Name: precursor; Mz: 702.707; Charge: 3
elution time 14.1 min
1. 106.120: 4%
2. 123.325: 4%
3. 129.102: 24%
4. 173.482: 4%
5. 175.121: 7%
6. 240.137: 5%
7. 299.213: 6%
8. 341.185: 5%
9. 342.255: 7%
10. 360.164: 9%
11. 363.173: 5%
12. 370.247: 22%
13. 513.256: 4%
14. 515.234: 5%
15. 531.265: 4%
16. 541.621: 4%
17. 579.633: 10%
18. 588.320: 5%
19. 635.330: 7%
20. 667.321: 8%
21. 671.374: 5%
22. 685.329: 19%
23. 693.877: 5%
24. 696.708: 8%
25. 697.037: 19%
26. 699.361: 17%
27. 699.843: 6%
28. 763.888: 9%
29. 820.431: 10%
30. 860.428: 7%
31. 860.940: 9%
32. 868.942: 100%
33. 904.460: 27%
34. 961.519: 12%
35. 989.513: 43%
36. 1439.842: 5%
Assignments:
  175.12 y1 +R
  588.32 y4 +QRE
  635.33 y11++
  699.36 y12++ +Q
  763.89 y13++ +E
  820.43 y14++ +L
  868.94 y15++ +P
  904.46 y16++ +A
  989.51 y18++ +GL
  299.21 b3 +KGL
  370.25 b4 +A
  860.43 y15-NH3++
  342.26 a4
  696.71 p-H2O+++
  697.04 p-NH3+++
Best match: KGLAPLEQGGTSHLEQRER
Chance of being right: 90%
Runners-up: none close
Bond coverage: 9 of 18
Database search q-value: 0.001
From protein: Cobyric acid synthase (cobQ, A0A1M6B9Z4)
Measured neutral mass: 2105.099 Da
Residues whose order the peaks leave open: G2-L3, G9-E15, Q16-E18

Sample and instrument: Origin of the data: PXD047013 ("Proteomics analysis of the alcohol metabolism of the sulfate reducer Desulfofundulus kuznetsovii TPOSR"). The sample derives from Desulfofundulus sp. TPOSR. Enzymatic digestion was performed using trypsin. Data were collected with HCD fragmentation on Orbitrap Exploris 480.